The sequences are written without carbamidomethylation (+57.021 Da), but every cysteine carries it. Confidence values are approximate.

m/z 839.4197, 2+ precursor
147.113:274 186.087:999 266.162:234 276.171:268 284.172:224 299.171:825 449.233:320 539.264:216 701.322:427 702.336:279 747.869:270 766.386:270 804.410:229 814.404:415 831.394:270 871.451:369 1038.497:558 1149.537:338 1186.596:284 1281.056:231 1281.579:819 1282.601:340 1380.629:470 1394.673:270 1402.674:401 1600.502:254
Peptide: FKSESDIHLAEHHK
P(correct): 90%
Also possible: -
Error: -1.3 ppm
Matched intensity: 24%
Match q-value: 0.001
Source protein: Neurobeachin (NBEA, Q8NFP9)
Precursor neutral mass: 1676.825 Da
Order not fixed by the main ion series: F1-K2, S3-E4, S5-I7, H8-H12
Peak labels: 147.11 -> y1 | 266.16 -> y2-18 | 276.17 -> b2 | 284.17 -> y2 | 871.45 -> y7 | 1186.60 -> y10 | 1394.67 -> b12 | 1402.67 -> y12

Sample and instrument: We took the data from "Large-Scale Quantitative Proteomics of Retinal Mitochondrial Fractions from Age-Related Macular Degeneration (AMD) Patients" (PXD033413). Biological source: Homo sapiens. The sample: material: retinal pigment epithelium, organelle-enriched fraction; clinical group: no AMD (Minnesota Grading System stage 1). Digestion protease: trypsin. Tandem mass spectra were obtained on Orbitrap Fusion Lumos.